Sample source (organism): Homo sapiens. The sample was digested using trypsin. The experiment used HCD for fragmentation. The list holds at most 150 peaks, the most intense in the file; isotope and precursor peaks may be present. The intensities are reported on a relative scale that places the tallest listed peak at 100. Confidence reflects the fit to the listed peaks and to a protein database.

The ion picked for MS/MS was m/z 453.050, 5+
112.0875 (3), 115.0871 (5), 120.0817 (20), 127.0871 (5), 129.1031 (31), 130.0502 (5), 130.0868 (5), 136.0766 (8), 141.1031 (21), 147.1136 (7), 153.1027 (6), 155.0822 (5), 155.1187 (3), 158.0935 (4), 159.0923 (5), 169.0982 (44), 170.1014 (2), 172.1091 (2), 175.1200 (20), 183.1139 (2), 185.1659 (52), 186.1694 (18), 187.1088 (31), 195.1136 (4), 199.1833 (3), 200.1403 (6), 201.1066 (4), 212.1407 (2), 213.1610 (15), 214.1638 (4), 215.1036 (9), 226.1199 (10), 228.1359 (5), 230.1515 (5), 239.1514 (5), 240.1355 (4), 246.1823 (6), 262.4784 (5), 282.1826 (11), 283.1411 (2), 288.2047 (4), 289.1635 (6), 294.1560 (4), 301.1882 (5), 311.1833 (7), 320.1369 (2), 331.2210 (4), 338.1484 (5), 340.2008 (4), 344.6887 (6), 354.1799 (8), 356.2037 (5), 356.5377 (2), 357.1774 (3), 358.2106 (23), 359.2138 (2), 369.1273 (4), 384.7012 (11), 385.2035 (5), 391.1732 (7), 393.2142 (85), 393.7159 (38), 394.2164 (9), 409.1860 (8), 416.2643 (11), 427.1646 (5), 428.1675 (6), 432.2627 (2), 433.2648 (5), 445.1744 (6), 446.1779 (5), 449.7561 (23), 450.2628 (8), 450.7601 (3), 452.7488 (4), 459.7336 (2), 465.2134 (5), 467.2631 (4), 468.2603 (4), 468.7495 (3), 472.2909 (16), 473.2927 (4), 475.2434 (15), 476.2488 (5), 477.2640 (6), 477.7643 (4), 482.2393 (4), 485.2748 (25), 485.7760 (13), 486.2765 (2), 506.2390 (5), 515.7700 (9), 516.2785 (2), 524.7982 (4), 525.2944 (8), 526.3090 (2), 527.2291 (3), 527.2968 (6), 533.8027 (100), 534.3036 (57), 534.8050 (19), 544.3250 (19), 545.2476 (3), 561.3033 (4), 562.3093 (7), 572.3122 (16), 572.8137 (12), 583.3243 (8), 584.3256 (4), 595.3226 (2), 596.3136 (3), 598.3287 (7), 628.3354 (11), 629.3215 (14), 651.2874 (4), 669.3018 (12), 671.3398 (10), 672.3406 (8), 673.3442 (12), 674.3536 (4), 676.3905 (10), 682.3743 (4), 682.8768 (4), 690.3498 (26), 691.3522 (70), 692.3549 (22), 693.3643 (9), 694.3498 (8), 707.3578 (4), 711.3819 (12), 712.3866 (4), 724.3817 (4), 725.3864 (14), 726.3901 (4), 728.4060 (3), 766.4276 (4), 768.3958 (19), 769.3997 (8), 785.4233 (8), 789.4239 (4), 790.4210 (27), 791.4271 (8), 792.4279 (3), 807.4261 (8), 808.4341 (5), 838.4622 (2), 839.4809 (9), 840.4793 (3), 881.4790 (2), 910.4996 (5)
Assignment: KTAGPQQKNLEPALPGRWGGR
ID confidence: very likely, 90%
Modifications: none
Formula: C99H161N33O28
Bonds covered: 17 of 20
Protein match: Mortality factor 4-like protein 2 (MORF4L2, Q15014)
Organism: Homo sapiens
Order not shown by the fragments: K1-T2, G16-R17
Fragment assignments: 175.1200 -> y1 +R, 289.1635 -> y3 +GG, 475.2434 -> y4 +W, 344.6887 -> y6++ +GR, 785.4233 -> y7 +P, 393.2142 -> y7++, 262.4784 -> y7+++, 449.7561 -> y8++ +L, 485.2748 -> y9++ +A, 230.1515 -> b2 +KT, 301.1882 -> b3 +A, 358.2106 -> b4 +G, 228.1359 -> b5++ +P, 583.3243 -> b6 +Q, 711.3819 -> b7 +Q, 839.4809 -> b8 +K, 477.2640 -> b9++ +N, 533.8027 -> b10++ +L, 356.2037 -> b10+++, 598.3287 -> b11++ +E, 682.3743 -> b13++ +PA, 525.2944 -> b15+++ +LP, 158.0935 -> y1-NH3, 671.3398 -> y6-NH3, 768.3958 -> y7-NH3, 384.7012 -> y7-NH3++, 881.4790 -> y8-NH3, 212.1407 -> b2-H2O, 340.2008 -> b4-H2O, 694.3498 -> b7-NH3, 468.2603 -> b9-H2O++, 468.7495 -> b9-NH3++, 524.7982 -> b10-H2O++, 226.1199 -> int(AGP), 282.1826 -> int(PAL), 283.1411 -> int(GPQ), 311.1833 -> int(PGR), 354.1799 -> int(PQQ), 357.1774 -> int(NLE), 112.0875 -> imm R-NH3, 159.0923 -> imm W, 356.5377 -> b10+++ M+1, 359.2138 -> b4 M+1, 385.2035 -> y7-NH3++ M+1, 393.7159 -> y7++ M+1, 394.2164 -> y7++ M+2, 476.2488 -> y4 M+1, 477.7643 -> b9++ M+1, 485.7760 -> y9++ M+1, 486.2765 -> y9++ M+2, 534.3036 -> b10++ M+1, 534.8050 -> b10++ M+2, 584.3256 -> b6 M+1, 672.3406 -> y6-NH3 M+1, 682.8768 -> b13++ M+1, 712.3866 -> b7 M+1, 769.3997 -> y7-NH3 M+1, 840.4793 -> b8 M+1
Probable co-eluting peptide: EHAAPYFQQLR, 3+, precursor 453.90. Ions: 288.2047 -> y2, 338.1484 -> b3, 409.1860 -> b4, 416.2643 -> y3, 506.2390 -> b5, 544.3250 -> y4, 669.3018 -> b6